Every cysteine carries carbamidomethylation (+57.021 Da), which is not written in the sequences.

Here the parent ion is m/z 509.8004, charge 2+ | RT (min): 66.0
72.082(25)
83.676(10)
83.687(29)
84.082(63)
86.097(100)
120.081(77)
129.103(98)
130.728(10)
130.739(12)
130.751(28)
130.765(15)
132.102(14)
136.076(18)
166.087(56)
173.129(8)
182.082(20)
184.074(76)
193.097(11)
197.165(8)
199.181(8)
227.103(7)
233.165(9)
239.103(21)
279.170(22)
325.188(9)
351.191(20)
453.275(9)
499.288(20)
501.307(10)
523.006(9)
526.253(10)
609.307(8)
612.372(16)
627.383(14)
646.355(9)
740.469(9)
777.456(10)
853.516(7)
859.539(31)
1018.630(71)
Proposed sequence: GLASVALQLF (98%)
Chemical formula: C48H79N11O13
Theoretical neutral mass: 1017.5859 Da
Share of listed intensity explained: 33%
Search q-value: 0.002
From protein: XK-related protein 8 (XKR8, Q9H6D3)
Measured neutral mass: 1017.586 Da
Order not fixed by the main ion series: G1-A3, S4-A6
Matched peaks: 86.10 is immonium L/I, 120.08 is immonium F, 166.09 is y1+, 72.08 is immonium V, 279.17 is y2+, 499.29 is b6+, 612.37 is b7+, 777.46 is y7+, 853.52 is b9+

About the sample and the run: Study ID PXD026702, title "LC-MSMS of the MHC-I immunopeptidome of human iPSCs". The sample analysed here came from Homo sapiens. Proteolytic digestion was not part of the sample preparation. Instrument: Q Exactive HF.